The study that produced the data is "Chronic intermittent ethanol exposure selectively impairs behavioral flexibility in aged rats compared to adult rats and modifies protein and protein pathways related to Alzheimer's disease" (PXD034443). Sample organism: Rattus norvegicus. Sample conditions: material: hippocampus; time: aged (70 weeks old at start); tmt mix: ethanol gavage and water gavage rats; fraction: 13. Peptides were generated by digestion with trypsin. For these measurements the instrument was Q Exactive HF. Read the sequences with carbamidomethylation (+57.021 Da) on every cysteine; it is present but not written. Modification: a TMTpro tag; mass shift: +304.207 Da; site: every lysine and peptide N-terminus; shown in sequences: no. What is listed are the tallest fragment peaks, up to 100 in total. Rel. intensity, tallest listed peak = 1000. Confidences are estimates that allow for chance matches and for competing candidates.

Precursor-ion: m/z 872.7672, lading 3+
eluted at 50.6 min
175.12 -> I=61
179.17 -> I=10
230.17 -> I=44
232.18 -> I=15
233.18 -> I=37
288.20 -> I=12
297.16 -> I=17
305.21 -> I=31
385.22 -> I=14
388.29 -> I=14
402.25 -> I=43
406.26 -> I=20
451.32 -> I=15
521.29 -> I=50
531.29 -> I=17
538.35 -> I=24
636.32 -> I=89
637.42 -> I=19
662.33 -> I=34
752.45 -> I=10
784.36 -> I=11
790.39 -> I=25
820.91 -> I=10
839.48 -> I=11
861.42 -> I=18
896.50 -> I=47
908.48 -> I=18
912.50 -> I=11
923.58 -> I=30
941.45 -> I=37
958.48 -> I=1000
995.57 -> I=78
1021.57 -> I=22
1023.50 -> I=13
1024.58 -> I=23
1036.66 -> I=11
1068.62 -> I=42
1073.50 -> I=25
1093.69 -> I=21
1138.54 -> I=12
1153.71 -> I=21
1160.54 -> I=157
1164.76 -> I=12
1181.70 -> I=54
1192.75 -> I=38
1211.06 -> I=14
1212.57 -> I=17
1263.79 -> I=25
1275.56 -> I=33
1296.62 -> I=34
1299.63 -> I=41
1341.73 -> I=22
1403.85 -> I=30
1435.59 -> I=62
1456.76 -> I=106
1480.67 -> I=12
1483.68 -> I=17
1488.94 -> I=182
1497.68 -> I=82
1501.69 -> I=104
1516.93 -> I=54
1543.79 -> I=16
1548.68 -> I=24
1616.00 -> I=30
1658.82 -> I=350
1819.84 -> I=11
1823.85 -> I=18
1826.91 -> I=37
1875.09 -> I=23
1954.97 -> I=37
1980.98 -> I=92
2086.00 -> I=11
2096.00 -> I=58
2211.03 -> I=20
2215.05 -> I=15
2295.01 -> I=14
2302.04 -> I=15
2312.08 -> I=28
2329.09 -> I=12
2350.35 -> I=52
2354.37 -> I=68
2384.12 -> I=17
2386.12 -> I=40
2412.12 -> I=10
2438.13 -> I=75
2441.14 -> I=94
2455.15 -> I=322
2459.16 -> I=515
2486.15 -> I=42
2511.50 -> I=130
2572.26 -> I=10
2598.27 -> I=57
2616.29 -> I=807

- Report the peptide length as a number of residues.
  Residues: 17.

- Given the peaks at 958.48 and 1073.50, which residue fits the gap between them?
  Peak-to-peak difference 115.02; matches aspartate (D), residue mass 115.03.

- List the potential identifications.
  TDDKICDSDPAQMENIR
Probability correct: 0.99
Also possible: none close

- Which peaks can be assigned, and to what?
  {"175.12": "y1", "288.20": "y2", "297.16": "internal PAQ", "305.21": "tag ion", "385.22": "y3-NH3", "402.25": "y3", "406.26": "b1", "521.29": "b2", "531.29": "y4", "636.32": "b3", "662.33": "y5", "790.39": "y6", "820.91": "b9-H2O^2", "861.42": "y7", "941.45": "y8-NH3", "958.48": "y8", "1068.62": "b4", "1073.50": "y9", "1153.71": "a5", "1160.54": "y10", "1181.70": "b5", "1275.56": "y11", "1341.73": "b6", "1435.59": "y12", "1456.76": "b7", "1543.79": "b8", "1548.68": "y13", "1658.82": "b9", "1826.91": "b11", "1954.97": "b12", "1980.98": "y14", "2086.00": "b13", "2096.00": "y15", "2211.03": "y16", "2215.05": "b14", "2312.08": "b15-NH3", "2329.09": "b15", "2616.29": "parent"}